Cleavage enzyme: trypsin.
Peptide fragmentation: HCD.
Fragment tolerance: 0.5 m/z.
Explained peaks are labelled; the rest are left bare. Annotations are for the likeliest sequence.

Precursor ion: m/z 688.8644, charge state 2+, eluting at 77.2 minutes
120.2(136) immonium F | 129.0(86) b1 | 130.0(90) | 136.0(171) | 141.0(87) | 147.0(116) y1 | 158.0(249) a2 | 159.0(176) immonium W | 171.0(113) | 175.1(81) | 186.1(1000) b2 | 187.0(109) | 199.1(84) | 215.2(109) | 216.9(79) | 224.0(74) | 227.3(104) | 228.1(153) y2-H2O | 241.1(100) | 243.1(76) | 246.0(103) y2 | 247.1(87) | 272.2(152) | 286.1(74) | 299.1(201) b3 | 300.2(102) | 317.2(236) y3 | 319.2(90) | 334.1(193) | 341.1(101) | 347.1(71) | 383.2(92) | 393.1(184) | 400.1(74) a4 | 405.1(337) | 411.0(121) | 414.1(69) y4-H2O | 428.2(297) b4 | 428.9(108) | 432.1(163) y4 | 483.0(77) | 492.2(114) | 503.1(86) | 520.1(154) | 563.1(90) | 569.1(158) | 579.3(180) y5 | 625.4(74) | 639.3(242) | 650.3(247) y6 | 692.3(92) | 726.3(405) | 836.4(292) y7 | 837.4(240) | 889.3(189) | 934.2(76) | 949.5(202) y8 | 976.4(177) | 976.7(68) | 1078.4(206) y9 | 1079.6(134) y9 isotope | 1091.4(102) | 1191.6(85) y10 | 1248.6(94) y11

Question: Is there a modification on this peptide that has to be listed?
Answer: Yes, it bears carbamidomethylation on the N-terminus.

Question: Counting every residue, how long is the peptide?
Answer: The peptide has 12 residues.

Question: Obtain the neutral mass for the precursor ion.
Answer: 1375.714 Da, the result of (m/z minus 1.00728) times 2.

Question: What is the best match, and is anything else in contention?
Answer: [Carbamidomethyl]-AGIELWAFDAVK
Chance of being right: 0.85

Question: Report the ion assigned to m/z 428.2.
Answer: The ion b4 accounts for m/z 428.2: the first 4 residues (AGIE), charge 1+.

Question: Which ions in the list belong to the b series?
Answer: b1, b2, b3 and b4.

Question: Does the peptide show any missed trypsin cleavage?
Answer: No missed cleavages.

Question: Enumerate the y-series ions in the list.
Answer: y1, y2, y3, y4, y5, y6, y7, y8, y9, y10 and y11.